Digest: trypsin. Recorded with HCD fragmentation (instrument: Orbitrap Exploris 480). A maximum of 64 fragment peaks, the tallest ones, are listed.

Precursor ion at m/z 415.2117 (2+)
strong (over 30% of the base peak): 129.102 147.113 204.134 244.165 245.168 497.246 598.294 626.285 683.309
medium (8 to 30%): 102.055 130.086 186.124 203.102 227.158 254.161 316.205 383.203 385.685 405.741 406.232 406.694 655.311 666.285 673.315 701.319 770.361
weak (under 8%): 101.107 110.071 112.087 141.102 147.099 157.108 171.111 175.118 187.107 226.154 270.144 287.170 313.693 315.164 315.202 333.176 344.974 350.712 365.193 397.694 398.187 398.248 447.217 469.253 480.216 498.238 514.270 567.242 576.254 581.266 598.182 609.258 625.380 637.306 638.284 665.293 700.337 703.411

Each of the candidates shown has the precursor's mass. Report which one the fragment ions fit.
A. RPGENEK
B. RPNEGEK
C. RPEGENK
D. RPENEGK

D. The b and y ion matches total 5 for A, 7 for B, 7 for C and 10 for D.

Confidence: 99%
Peaks accounted for: immonium K = 101.11 | immonium E = 102.06 | immonium R-NH3 = 112.09 | y1-H2O = 129.10 | y1-NH3 = 130.09 | y1 = 147.11 | y2-H2O = 186.12 | y2-NH3 = 187.11 | y2 = 204.13 | b2 = 254.16 | y3-H2O = 315.16 | y3 = 333.18 | b3-H2O = 365.19 | b3 = 383.20 | prec-NH3++ = 406.69 | y4 = 447.22 | a4 = 469.25 | b4-NH3 = 480.22 | b4 = 497.25 | a5 = 598.29 | b5-NH3 = 609.26 | b5 = 626.29 | a6 = 655.31 | b6-H2O = 665.29 | b6-NH3 = 666.29 | y6 = 673.32 | b6 = 683.31